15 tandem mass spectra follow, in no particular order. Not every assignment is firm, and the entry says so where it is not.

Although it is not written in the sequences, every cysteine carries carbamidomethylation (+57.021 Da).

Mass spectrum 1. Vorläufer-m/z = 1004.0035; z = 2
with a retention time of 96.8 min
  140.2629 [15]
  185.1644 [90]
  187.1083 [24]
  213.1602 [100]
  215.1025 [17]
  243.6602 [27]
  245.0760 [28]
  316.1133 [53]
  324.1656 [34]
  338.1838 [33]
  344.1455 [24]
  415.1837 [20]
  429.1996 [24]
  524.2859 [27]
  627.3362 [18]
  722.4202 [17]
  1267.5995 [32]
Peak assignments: b2 213.16, a2 185.16, DEA internal 316.11, y3 324.17, SLH internal 338.18, y12 1267.60, DE internal 245.08, y5 524.29, VDE internal 344.15, DEAI internal 429.20, y2 187.11, VDEA internal 415.18, b6 627.34, y7 722.42, VD internal 215.10
Hits:
1. LVVDEAINDDNSVVSLHPA	highly likely, 90%

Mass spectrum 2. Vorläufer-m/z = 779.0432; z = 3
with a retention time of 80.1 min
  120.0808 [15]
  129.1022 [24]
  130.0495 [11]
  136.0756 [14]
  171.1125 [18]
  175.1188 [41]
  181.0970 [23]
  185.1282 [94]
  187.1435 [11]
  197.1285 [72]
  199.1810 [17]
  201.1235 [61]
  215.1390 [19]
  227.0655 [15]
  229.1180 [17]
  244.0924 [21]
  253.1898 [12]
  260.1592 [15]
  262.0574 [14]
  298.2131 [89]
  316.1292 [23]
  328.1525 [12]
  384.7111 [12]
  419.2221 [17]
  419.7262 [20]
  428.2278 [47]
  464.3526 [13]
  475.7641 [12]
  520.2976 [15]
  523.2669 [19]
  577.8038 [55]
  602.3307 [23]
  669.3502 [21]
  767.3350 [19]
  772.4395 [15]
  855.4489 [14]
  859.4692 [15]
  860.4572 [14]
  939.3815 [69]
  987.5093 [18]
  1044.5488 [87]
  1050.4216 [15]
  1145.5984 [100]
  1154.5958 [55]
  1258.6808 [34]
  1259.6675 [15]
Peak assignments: y8 939.38, b10(2+) 577.80, b10 1154.60, b7(2+) 428.23, y1 175.12, b5 669.35, b7-18(2+) M+1 419.73, y4 523.27, y6 767.34, b7-18(2+) 419.22, y9-17 1050.42, imm(F) 120.08, b7 855.45, imm(Y) 136.08, b8-18(2+) 475.76, b6(2+) 384.71
Hits:
1. HRVFEVSLADLQGDEDNAYR with an M+1 precursor	highly likely, 90%

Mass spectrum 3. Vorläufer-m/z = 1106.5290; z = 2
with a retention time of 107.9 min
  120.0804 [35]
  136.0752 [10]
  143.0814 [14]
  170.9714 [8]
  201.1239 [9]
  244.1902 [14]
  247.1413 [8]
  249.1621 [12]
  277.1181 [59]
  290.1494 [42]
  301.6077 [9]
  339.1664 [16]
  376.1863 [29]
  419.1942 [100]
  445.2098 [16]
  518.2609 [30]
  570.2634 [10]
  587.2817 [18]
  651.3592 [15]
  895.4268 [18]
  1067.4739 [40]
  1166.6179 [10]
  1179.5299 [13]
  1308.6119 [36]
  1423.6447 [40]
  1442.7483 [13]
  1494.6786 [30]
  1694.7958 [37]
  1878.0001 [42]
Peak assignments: b3 419.19, FE internal 277.12, b2 290.15, y12 1423.64, y9 1067.47, y15 1694.80, y11 1308.61, imm(F) 120.08, b4 518.26, y13 1494.68, FEV internal 376.19, b5-18 587.28, y7 895.43, y5 651.36, b1 143.08, imm(Y) 136.08, SL internal 201.12
Hits:
1. (+43.01)-VFEVSLADLQGDEDNAYRK	highly likely, 85%

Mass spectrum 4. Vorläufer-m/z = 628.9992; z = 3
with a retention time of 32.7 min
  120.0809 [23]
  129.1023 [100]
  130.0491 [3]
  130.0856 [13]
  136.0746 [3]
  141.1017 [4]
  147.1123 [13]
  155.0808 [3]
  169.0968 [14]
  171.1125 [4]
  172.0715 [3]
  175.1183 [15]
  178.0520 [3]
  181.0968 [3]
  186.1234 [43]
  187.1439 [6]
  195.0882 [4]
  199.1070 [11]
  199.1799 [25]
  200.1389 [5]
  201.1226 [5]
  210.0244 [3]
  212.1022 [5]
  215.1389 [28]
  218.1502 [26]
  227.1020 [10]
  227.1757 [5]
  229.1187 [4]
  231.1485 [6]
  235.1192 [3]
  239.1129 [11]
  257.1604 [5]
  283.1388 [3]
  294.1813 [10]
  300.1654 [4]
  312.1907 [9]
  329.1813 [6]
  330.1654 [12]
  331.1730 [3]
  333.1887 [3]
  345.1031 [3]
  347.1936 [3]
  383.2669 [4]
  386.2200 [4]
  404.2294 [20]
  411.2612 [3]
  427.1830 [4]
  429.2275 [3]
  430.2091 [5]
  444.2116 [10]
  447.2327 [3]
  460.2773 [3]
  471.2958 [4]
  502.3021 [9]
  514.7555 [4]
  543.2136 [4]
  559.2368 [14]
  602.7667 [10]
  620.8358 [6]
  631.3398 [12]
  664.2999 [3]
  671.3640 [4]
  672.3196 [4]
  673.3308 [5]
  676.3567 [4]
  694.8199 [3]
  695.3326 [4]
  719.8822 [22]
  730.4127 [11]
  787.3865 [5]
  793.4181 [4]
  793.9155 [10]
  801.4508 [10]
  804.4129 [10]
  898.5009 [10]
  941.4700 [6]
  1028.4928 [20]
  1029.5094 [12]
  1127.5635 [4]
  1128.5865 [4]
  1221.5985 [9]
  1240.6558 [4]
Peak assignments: y1-18 129.10, y2 218.15, imm(F) 120.08, y13(2+) 719.88, y9 1028.49, y1-17 130.09, y1 147.11, y3-17 330.17, y7 804.41, PTL-18 internal 294.18, PTL internal 312.19, y8 941.47, y11(2+) 620.84, y3-18 329.18, b4-17 430.21, y2-17 201.12, y2-18 200.14, y7-17 787.39, y10 1127.56, y9(2+) 514.76, y6 676.36, y11 1240.66, y14(2+) 793.42, b3 300.17, y12(2+) 671.36, PTLV internal 411.26, y4 460.28, b4 447.23, b2 172.07, y3 347.19, b3-17 283.14, b4-18 429.23
Hits:
1. (+43.01)-AGKFPTLVSHQESLEAK	highly likely, 85%

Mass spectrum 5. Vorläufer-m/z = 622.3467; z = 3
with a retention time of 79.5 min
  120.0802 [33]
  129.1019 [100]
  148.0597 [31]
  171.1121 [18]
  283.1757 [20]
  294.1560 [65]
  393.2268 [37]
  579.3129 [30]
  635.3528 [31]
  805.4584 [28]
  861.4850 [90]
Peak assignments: a1 129.10, y8 861.49, b2 294.16, b3 393.23, imm(F) 120.08, b5 635.35, y5 579.31, b7 805.46, PGK internal 283.18, LG internal 171.11
Hits:
1. (+43.01)-LHVIELGAQPGKPSFTK	about even, 40%

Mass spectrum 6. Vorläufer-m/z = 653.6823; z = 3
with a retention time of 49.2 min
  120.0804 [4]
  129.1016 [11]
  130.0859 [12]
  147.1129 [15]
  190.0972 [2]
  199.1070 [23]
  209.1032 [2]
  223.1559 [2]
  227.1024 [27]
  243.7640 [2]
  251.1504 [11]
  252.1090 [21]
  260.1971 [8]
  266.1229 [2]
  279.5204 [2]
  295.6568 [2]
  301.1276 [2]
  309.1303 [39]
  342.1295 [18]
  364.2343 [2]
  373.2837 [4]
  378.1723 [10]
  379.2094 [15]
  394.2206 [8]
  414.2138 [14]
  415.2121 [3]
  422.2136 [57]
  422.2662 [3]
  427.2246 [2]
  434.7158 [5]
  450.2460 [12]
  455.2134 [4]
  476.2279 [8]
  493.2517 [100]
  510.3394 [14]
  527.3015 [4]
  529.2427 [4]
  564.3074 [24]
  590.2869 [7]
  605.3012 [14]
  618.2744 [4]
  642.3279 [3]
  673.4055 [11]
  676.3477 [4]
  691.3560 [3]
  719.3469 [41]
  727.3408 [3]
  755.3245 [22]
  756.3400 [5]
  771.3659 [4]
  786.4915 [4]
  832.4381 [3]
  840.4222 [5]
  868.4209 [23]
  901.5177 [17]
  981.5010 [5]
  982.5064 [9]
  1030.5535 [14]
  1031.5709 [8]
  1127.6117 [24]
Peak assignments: b5 493.25, b4 422.21, b7 719.35, b3 309.13, PE internal 227.10, y9(2+) 564.31, y9 1127.61, PE-28 internal 199.11, b2 252.11, PED internal 342.13, y7 901.52, HGLA internal 379.21, y1 147.11, y8 1030.55, LYH internal 414.21, y4 510.34, y1-17 130.09, HL internal 251.15, y5 673.41, y1-18 129.10, y2 260.20, a4 394.22, PEDLY internal 618.27, y6 786.49, LYHL internal 527.30, IPED internal 455.21, y3 373.28, DLYH internal 529.24, b8 832.44, a7 691.36, HLI internal 364.23, YH internal 301.13, HL-28 internal 223.16, b6(2+) 295.66
Hits:
1. (+43.01)-AHGLAPEIPEDLYHLIK	highly likely, 90%

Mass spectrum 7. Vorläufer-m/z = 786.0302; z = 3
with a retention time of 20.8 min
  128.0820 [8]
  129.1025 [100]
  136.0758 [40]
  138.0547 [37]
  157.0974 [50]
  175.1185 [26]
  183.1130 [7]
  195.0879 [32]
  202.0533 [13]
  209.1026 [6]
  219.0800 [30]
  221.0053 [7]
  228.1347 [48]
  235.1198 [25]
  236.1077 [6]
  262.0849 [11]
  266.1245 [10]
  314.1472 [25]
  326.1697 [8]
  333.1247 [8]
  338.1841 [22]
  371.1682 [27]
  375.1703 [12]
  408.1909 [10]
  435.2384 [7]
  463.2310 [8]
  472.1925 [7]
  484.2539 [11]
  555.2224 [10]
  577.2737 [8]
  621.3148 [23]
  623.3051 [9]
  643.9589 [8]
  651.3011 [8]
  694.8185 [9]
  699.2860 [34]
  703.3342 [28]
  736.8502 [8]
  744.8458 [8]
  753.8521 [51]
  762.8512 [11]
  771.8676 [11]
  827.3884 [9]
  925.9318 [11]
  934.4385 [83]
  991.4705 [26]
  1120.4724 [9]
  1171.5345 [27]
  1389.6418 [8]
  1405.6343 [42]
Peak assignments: a2 129.10, y18(2+) 934.44, b2 157.10, b3 228.13, y14 1405.63, HG internal 195.09, AM(+15.99) internal 219.08, y14(2+) 703.33, y12 1171.53, y4 371.17, y19(2+) 991.47, HP internal 235.12, y3 314.15, y6 621.31, b4 375.17, y5 484.25, M(+15.99)N internal 262.08, y15(2+) 771.87, y15-18(2+) 762.85, y18-17(2+) 925.93, HQ internal 266.12, y16-18(2+) 827.39, y14-17(2+) 694.82, PVEH internal 463.23, y12-18(2+) 577.27, PVE internal 326.17, AM(+15.99)N internal 333.12, b5-17 472.19, HA internal 209.10
Hits:
1. GVAM(+15.99)NPVEHPHGGGNHQHIGHAS	almost certain, 99%

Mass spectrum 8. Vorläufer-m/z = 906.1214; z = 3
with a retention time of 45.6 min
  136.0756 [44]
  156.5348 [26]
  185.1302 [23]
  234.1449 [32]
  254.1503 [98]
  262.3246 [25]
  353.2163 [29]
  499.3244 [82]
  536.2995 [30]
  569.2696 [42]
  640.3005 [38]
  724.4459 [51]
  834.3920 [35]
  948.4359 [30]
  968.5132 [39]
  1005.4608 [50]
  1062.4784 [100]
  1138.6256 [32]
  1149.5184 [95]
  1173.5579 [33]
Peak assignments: y14 1062.48, y15 1149.52, b5 499.32, y13 1005.46, b12 968.51, y10 834.39, b14 1138.63, y2 234.14, y12 948.44, LA internal 185.13
Hits:
1. KLASVPSGGGGGVAVASATSGGGGGGGASAAESK	highly likely, 90%

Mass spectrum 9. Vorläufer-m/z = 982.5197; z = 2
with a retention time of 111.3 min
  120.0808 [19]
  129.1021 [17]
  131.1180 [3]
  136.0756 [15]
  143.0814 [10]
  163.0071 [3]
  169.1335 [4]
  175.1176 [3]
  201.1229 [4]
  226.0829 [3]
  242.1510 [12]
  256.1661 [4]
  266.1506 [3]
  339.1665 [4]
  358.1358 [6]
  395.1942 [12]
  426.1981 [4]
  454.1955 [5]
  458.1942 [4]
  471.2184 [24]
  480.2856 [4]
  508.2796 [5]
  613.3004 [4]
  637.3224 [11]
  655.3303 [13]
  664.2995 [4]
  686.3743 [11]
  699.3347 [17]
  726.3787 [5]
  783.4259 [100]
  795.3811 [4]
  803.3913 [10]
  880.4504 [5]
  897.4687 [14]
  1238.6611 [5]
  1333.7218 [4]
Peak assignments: y7 783.43, LQND internal 471.22, y1-18 129.10, y8 897.47, LQ internal 242.15, PPAE internal 395.19, y6 686.37, PPAELE internal 637.32, b1 143.08, QND internal 358.14, y11 1238.66, b6 726.38, y8-17 880.45, PPAEL internal 508.28, b2 256.17, b5 613.30, PPA internal 266.15
Hits:
1. (+43.01)-VLQNDIDLLNPPAELEK	about even, 40%

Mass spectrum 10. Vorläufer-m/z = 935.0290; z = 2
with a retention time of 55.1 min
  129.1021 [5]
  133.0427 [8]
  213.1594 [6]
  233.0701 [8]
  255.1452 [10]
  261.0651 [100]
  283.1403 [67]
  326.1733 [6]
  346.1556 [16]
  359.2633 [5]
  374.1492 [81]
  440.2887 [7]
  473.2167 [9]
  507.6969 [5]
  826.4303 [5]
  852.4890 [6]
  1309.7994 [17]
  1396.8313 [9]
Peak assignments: b2 261.07, b3 374.15, y12 1309.80, a3 346.16, b4 473.22, y13 1396.83, imm(C(cam)) 133.04, a2 233.07, VLNL internal 440.29, IV internal 213.16, y3 359.26, y1-18 129.10
Hits:
1. (+43.01)-GCIVSPDLSVLNLVIVK	about even, 40%

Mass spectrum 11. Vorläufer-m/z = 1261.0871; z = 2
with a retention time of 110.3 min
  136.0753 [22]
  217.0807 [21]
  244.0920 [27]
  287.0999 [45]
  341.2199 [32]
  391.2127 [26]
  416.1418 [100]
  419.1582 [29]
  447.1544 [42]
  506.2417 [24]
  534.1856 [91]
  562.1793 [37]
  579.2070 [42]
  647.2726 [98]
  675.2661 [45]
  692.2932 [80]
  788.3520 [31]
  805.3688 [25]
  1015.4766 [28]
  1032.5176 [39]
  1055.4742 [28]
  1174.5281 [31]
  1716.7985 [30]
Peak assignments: b4 416.14, b6 692.29, b6-17 675.27, b3 287.10, b5 579.21, b9 1032.52, b5-17 562.18, LIN internal 341.22, y11 1174.53, b7-17 788.35, y16 1716.80, b9-17 1015.48, NE internal 244.09, PGHV internal 391.21, b7 805.37, imm(Y) 136.08, SE internal 217.08
Hits:
1. DGNEYLINLIDSPGHVDFSSEVT	highly likely, 90%

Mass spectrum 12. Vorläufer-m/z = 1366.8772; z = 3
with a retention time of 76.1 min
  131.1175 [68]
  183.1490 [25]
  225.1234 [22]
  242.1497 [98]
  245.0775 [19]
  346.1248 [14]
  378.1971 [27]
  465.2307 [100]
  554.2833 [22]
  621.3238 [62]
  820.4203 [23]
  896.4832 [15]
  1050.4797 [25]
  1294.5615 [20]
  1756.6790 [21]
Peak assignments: y5 465.23, b2 242.15, y7 621.32, y4 378.20, y11 1050.48, y9 820.42, b2-17 225.12, PIVED internal 554.28, y13 1294.56, DE internal 245.08, b8 896.48, TDE internal 346.12
Hits:
1. LQTDEPIVEDVKDDEDDDDDDEEEEDDDAQGVSGSSK with an M+1 precursor	about even, 60%

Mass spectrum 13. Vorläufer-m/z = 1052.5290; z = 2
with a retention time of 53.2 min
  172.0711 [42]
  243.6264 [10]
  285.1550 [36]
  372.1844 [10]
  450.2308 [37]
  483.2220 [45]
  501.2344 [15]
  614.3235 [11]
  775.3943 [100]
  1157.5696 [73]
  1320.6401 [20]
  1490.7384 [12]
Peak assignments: y7 775.39, y11 1157.57, b4-18 483.22, b1 172.07, y4 450.23, b2 285.16, y12 1320.64, b4 501.23, y14 1490.74, b5 614.32, b3 372.18
Hits:
1. (+43.01)-QISELGIYPAVDPLDSTSR	highly likely, 90%

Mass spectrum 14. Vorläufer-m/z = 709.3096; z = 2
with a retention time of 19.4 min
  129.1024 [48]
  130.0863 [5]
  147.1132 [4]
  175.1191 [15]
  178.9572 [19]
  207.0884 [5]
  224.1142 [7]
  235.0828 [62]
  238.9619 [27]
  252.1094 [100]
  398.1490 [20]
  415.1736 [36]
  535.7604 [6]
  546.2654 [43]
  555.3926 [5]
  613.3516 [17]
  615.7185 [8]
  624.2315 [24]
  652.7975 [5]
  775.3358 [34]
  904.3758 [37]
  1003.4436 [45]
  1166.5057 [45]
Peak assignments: b2 252.11, b2-17 235.08, y11 1166.51, y10 1003.44, y5 546.27, y9 904.38, b3 415.17, y8 775.34, b3-17 398.15, a2 224.11
Hits:
1. NHYVEGGDAGNRE	highly likely, 90%

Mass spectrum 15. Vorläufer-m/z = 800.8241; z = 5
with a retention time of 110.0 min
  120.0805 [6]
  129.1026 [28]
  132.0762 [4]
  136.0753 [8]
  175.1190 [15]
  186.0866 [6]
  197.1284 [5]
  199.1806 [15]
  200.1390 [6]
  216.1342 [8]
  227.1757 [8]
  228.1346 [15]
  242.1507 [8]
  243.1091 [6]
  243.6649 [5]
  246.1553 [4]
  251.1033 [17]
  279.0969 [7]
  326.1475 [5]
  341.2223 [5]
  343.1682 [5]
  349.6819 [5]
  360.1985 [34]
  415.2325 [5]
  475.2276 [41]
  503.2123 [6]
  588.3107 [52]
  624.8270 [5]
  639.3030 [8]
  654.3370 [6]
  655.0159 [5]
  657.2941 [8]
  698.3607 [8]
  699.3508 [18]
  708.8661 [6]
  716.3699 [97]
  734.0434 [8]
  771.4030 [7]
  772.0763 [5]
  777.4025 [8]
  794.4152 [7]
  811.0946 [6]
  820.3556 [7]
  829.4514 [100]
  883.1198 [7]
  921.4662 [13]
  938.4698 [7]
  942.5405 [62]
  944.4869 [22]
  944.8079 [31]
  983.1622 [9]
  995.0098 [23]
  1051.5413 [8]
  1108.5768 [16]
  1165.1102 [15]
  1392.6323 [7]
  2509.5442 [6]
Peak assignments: y7 829.45, y6 716.37, y8 942.54, y5 588.31, y4 475.23, y3 360.20, y6-17 699.35, a2 251.10, y1 175.12, IL-28 internal 199.18, NI internal 228.13, y6-18 698.36, imm(Y) 136.08, b19(3+) 777.40, IL internal 227.18, LQ internal 242.15, b2 279.10, NI-28 internal 200.14, QN internal 243.11, NA internal 186.09, y7(2+) 415.23, y6-18(2+) 349.68, y3-17 343.17, y2 246.16
Hits:
1. DYSQYYRTIEELQNKILTATVDNANILLQIDNAR with an M+1 precursor	more likely than not, 65%
2. DYSQYYRTIEELQNKILTATVDN(+0.98)ANILLQIDNAR	less likely, 5%
3. DYSQYYRTIEELQN(+0.98)KILTATVDNANILLQIDNAR	less likely, 5%

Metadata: Sample origin: Arabidopsis thaliana. Conditions of this sample: material: seedlings; genotype: expressing LTi6b-GFP; treatment: control bait LTi6b-GFP; time: 10 days old; extract: GFP-Trap immunoprecipitation, on-bead trypsin digest. The digest was prepared with trypsin. Recorded with HCD fragmentation (instrument: Q Exactive).